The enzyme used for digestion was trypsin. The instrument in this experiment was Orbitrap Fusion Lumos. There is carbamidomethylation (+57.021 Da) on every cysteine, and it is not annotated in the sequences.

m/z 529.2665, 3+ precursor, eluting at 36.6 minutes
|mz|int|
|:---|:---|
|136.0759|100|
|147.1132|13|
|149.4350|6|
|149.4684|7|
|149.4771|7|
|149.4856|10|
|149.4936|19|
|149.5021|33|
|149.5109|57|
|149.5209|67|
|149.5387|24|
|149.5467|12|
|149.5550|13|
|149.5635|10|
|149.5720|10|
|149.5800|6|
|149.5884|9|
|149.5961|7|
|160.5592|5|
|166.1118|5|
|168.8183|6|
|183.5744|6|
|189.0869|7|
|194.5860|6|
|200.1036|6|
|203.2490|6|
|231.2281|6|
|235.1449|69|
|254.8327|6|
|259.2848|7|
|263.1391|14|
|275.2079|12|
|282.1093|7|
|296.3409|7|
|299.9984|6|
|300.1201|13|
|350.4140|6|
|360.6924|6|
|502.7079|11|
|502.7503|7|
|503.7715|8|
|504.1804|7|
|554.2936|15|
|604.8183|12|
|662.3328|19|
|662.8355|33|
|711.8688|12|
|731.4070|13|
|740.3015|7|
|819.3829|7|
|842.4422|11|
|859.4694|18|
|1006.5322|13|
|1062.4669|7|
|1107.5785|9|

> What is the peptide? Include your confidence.
YVDTTFQNNVEKK, probability 0.99

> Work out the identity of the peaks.
136.08 imm(Y); 147.11 y1; 235.14 a2; 263.14 b2; 275.21 y2; 503.77 y8^2+; 554.29 y9^2+; 604.82 y10^2+; 662.33 y11^2+; 711.87 y12^2+; 731.41 y6; 842.44 y7-NH3; 859.47 y7; 1006.53 y8; 1107.58 y9